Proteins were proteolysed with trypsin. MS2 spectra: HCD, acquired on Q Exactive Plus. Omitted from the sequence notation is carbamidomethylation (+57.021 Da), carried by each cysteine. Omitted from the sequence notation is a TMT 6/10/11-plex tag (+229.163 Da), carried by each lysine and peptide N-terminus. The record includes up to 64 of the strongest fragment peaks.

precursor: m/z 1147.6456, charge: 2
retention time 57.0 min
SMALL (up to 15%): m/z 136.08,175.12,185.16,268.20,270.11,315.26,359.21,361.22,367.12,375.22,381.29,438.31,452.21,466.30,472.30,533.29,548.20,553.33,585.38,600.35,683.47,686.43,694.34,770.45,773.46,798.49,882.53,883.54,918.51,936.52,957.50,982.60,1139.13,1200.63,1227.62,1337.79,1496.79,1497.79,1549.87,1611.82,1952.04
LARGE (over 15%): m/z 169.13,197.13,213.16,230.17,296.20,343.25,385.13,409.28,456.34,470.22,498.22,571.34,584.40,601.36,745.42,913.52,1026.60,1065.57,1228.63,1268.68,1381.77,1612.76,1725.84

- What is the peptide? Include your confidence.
  ILQVDDLPTLPDALAEVSR, probability 99%

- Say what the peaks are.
  175.12 y1 | 230.17 intact tag | 315.26 a1 | 343.25 b1 | 361.22 y3 | 456.34 b2 | 584.40 b3 | 683.47 b4 | 745.42 y7 | 798.49 b5 | 913.52 b6 | 957.50 y9 | 1026.60 b7 | 1139.13 precursor-NH3^2 | 1268.68 y12 | 1337.79 b10 | 1381.77 y13 | 1496.79 y14 | 1497.79 y14+i | 1549.87 b12 | 1611.82 y15 | 1952.04 y18